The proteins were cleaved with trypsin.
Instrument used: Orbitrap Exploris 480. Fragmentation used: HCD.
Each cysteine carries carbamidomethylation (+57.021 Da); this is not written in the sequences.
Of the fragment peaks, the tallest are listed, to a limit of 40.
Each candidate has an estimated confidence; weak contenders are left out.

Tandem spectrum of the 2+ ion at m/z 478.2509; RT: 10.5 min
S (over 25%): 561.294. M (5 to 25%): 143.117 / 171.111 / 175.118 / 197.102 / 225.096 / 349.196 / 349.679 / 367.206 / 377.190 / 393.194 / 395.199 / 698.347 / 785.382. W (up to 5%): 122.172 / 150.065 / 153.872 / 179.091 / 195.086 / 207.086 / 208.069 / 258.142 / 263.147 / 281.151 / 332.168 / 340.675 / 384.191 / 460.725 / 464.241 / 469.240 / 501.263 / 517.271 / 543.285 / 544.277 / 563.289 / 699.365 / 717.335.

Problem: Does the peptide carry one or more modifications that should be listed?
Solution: No, nothing to report.

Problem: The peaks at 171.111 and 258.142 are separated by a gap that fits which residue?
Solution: Gap 87.031: serine (S), residue mass 87.032.

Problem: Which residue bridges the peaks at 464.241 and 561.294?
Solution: Gap 97.053: proline (P), residue mass 97.053.

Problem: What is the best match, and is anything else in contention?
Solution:
* GLSHPTTSR	very strong, 99%

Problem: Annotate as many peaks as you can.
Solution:
143.117 → a2
171.111 → b2
175.118 → y1
197.102 → int. SH-CO
207.086 → int. SH-H2O
225.096 → int. SH
258.142 → b3
281.151 → y5²⁺
340.675 → y6-H2O²⁺
349.679 → y6²⁺
367.206 → a4
377.190 → b4-H2O
384.191 → y7-H2O²⁺
393.194 → y7²⁺
395.199 → b4
464.241 → y4
469.240 → parent-H2O²⁺
543.285 → y5-H2O
561.294 → y5
698.347 → y6
785.382 → y7

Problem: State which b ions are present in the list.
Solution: b2, b3 and b4.